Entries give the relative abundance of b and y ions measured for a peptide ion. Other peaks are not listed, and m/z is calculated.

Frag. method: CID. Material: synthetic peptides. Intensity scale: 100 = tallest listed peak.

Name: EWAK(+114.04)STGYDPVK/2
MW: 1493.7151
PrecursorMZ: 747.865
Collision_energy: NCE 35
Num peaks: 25
246.181 1 y2
316.129 3 b2
343.234 47 y3
387.166 2 b3
437.706 1 b7++
458.261 17 y4
554.785 23 y9++
576.751 3 b9++
590.304 37 y10++
621.324 10 y5
625.278 1 b10++
629.304 7 b4
674.812 3 b11++
678.346 28 y6
683.344 23 y11++
716.336 10 b5
779.393 26 y7
817.384 4 b6
866.425 100 y8
874.405 2 b7
1037.469 7 b8
1108.563 15 y9
1152.496 19 b9
1179.600 17 y10
1348.617 5 b11

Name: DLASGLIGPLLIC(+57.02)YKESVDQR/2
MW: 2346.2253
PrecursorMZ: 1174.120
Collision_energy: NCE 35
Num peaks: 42
418.204 2 y3
444.209 2 b5
517.273 2 y4
557.293 11 b6
604.305 14 y5
670.377 7 b7
705.856 1 y11++
727.398 6 b8
733.348 14 y6
762.398 2 y12++
807.950 1 b15++
810.924 11 y13++
824.451 1 b9
839.435 27 y14++
861.442 13 y7
895.977 25 y15++
915.987 2 b17++
937.535 6 b10
952.519 10 y16++
965.521 1 b18++
981.030 9 y17++
1023.035 3 b19++
1024.506 37 y8
1050.619 11 b11
1060.064 16 y19++
1087.064 3 b20++
1116.606 44 y20++
1163.703 2 b12
1184.536 28 y9
1297.620 36 y10
1323.734 1 b13
1410.705 20 y11
1486.797 2 b14
1523.789 2 y12
1614.892 1 b15
1620.841 45 y13
1677.863 100 y14
1743.935 7 b16
1790.947 18 y15
1830.967 2 b17
1930.035 6 b18
1961.052 1 y17

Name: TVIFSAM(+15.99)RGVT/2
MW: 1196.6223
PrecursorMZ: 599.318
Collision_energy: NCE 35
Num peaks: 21
201.123 3 b2
219.134 3 y2
276.155 1 y3
314.207 4 b3
432.257 2 y4
442.718 1 y8++
461.276 3 b4
490.255 18 b9++
499.260 13 y9++
539.789 100 b10++
548.308 4 b5
579.292 2 y5
619.345 2 b6
650.329 2 y6
737.361 7 y7
766.380 2 b7
884.429 8 y8
922.482 3 b8
979.503 7 b9
997.514 4 y9
1078.571 4 b10

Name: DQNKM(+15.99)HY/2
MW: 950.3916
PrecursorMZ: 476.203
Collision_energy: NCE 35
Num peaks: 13
182.081 14 y1
244.093 20 b2
319.140 18 y2
354.660 8 y5++
358.136 4 b3
385.666 100 b6++
418.690 83 y6++
466.175 34 y3
486.231 4 b4
594.270 13 y4
633.266 7 b5
708.313 37 y5
770.325 14 b6

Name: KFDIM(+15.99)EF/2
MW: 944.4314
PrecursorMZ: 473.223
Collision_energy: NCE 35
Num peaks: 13
166.086 40 y1
276.171 10 b2
295.129 26 y2
326.162 7 b5++
390.683 27 b6++
391.198 21 b3
442.164 31 y3
504.282 31 b4
555.248 11 y4
651.317 67 b5
670.275 11 y5
780.360 100 b6
817.344 1 y6

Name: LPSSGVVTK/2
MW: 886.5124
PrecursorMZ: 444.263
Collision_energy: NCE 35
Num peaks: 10
211.144 10 b2
248.160 1 y2
298.176 1 b3
339.195 1 y7++
347.229 1 y3
387.721 100 y8++
503.319 3 y5
590.351 4 y6
677.383 26 y7
774.436 10 y8

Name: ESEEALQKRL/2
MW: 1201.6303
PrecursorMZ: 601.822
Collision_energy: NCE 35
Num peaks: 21
217.082 2 b2
288.203 28 y2
329.224 2 y5++
346.124 5 b3
364.742 17 y6++
416.298 30 y3
429.264 29 y7++
458.225 1 b8++
475.167 4 b4
493.785 28 y8++
536.275 100 b9++
537.301 50 y9++
544.357 52 y4
546.204 21 b5
657.441 50 y5
659.288 7 b6
728.478 44 y6
787.347 4 b7
857.520 24 y7
915.442 1 b8
986.563 6 y8

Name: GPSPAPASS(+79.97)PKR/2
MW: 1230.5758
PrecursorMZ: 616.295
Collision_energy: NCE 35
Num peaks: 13
363.171 4 y6++
400.267 2 y3
410.203 3 b5
411.697 3 y7++
447.216 15 y8++
495.742 30 y9++
539.258 18 y10++
567.265 100 y4
578.293 1 b7
725.334 2 y6
822.387 6 y7
893.424 2 y8
990.477 2 y9